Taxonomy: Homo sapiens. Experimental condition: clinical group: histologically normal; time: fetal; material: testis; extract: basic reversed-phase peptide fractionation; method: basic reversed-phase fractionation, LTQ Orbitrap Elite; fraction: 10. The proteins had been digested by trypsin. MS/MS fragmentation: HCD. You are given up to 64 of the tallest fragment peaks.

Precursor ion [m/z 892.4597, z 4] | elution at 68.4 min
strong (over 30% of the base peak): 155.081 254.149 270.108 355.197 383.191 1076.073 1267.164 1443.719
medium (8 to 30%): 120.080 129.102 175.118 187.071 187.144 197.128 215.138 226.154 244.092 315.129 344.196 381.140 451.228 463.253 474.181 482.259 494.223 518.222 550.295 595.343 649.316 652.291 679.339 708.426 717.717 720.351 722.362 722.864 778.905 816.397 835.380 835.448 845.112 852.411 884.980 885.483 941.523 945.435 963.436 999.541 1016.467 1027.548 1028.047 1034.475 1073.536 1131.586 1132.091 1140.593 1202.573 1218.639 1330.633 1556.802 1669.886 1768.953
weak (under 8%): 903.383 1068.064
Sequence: ITFTGEADQAPGVEPGDIVLLLQEKEHEVFQ[Deamidated]R [0.99]
Modifications: deamidation on Q31
Chemical formula: C159H248N40O53
Error: +4.4 ppm
Explained intensity: 85%
Organism: Homo sapiens
Neutral mass: 3565.810 Da
Order not shown by the fragments: I1-T2, F3-T4, G5-E6, G12-V13, G16-D17, F30-Q31
Assignments: 175.118 [y1], 451.228 [y3], 550.295 [y4], 679.339 [y5], 816.397 [y6], 945.435 [y7], 1073.536 [y8], 1202.573 [y9], 1330.633 [y10], 1443.719 [y11], 722.362 [y11 2+], 1556.802 [y12], 778.905 [y12 2+], 1669.886 [y13], 835.448 [y13 2+], 1768.953 [y14], 884.980 [y14 2+], 941.523 [y15 2+], 1027.548 [y17 2+], 1076.073 [y18 2+], 717.717 [y18 3+], 1140.593 [y19 2+], 1218.639 [y21 2+], 1267.164 [y22 2+], 845.112 [y22 3+], 215.138 [b2], 463.253 [b4], 649.316 [b6], 720.351 [b7], 835.380 [b8], 963.436 [b9], 1034.475 [b10], 197.128 [b2-H2O], 344.196 [b3-H2O], 1016.467 [b10-H2O], 187.144 [a2], 155.081 [int(PG)], 187.071 [int(GE)], 244.092 [int(DQ)], 254.149 [int(PGV)], 270.108 [int(PGD)], 315.129 [int(ADQ)], 383.191 [int(PGVE)], 482.259 [int(PGDIV)], 595.343 [int(PGDIVL)], 120.080 [immonium F], 722.864 [y11 2+ M+1], 885.483 [y14 2+ M+1], 1028.047 [y17 2+ M+1]